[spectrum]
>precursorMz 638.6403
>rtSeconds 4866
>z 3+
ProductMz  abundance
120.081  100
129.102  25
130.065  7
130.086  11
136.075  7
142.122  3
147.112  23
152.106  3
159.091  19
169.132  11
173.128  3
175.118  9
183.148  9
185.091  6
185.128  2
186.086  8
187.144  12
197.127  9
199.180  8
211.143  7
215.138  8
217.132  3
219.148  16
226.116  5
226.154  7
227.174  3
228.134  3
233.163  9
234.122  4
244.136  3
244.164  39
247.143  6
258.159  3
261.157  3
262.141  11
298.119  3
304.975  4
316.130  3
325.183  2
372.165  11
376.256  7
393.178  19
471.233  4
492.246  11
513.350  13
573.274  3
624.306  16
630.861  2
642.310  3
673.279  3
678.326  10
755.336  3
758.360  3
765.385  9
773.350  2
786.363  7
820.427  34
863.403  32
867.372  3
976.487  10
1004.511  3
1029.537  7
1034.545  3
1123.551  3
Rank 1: LTSSSPSMFIGQWVMDK (prob. 0.99)
Modified residues: none; Molecular formula: C85H132N20O26S2; Explained intensity: 56%; Protein: Alsin (Als2, Q920R0); Location: 1137-1153; Organism: Mus musculus
Fragment matches:
m/z 147.112: y1
m/z 262.141: y2
m/z 393.178: y3
m/z 492.246: y4
m/z 678.326: y5
m/z 863.403: y7
m/z 976.487: y8
m/z 1123.551: y9
m/z 215.138: b2
m/z 129.102: y1-H2O
m/z 130.086: y1-NH3
m/z 197.127: b2-H2O
m/z 642.310: b7-H2O
m/z 773.350: b8-H2O
m/z 187.144: a2
m/z 185.091: internal SP
m/z 186.086: internal GQ
m/z 233.163: internal FI-CO
m/z 261.157: internal FI
m/z 298.119: internal PSM-H2O
m/z 316.130: internal PSM
m/z 372.165: internal GQW
m/z 471.233: internal GQWV
m/z 120.081: F immonium
m/z 159.091: W immonium

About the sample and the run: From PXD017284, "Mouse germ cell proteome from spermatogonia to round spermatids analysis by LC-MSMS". The specimen is from Mus musculus. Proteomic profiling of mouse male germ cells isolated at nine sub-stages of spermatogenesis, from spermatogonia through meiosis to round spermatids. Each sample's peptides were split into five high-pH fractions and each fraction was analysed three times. The sample: material: male germ cells; fraction: fraction 5. The protein sample was treated with trypsin for digestion. The instrument was Q Exactive HF, and the fragmentation method was HCD.